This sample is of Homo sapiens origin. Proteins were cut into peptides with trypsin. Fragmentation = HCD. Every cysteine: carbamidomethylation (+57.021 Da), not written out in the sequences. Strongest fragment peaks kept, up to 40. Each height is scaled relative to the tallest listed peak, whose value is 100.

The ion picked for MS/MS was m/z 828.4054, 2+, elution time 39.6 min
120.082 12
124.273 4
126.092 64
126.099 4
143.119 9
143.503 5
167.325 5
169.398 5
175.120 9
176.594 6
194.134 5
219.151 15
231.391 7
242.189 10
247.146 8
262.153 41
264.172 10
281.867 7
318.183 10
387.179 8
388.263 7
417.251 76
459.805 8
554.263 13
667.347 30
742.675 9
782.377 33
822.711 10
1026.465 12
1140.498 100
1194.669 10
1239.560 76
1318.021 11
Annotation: 120.08 [imm F] | 175.12 [y1] | 262.15 [y2] | 417.25 [b3] | 554.26 [y4] | 667.35 [y5] | 782.38 [y6] | 1140.50 [y9] | 1239.56 [y10]
Rank 1: (+42.01)-VFKVDNEDIYESR
Assignment confidence: 98%
Modified residues: acetylation on the N-terminus
Theoretical neutral mass: 1654.7839 Da
Precursor error: +7.5 ppm
Intensity explained: 61%
Protein: Tyrosine-protein kinase FRK (FRK, P42685)
Measured neutral mass: 1654.796 Da